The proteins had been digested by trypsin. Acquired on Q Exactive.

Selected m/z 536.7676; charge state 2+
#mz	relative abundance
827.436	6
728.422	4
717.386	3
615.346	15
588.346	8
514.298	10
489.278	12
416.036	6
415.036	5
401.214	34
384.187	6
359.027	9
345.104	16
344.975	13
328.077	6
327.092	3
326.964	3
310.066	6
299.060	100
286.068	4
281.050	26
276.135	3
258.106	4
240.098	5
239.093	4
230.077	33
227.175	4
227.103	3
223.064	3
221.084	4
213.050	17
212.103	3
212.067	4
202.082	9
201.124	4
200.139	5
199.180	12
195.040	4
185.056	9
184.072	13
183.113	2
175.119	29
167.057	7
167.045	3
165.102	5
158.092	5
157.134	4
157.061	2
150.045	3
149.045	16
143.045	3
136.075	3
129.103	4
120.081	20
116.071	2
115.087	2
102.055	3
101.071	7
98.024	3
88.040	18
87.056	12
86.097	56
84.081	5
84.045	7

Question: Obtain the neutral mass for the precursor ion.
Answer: It is 1071.521 Da, since (m/z − 1.00728) × 2 gives that value.

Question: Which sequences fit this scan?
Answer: NDDLTIPER (secure, 99%)

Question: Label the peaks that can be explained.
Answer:
mz,ion
175.119,y1+ +R
401.214,y3+ +PE
514.298,y4+ +I
615.346,y5+ +T
230.077,b2+ +ND
345.104,b3+ +D
158.092,y1-NH3+
384.187,y3-NH3+
212.067,b2-H2O+
213.050,b2-NH3+
327.092,b3-H2O+
328.077,b3-NH3+
87.056,a1+
202.082,a2+
84.045,imm. E-H2O
86.097,imm. L/I
88.040,imm. D
102.055,imm. E

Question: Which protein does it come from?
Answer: Cobyrinate a,c-diamide synthase (cobB, A0A0B6AKH9), residues 182 to 190.

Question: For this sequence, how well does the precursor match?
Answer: The calculated value is m/z 536.7671, and the resulting error is +0.9 ppm.

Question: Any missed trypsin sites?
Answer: No, none.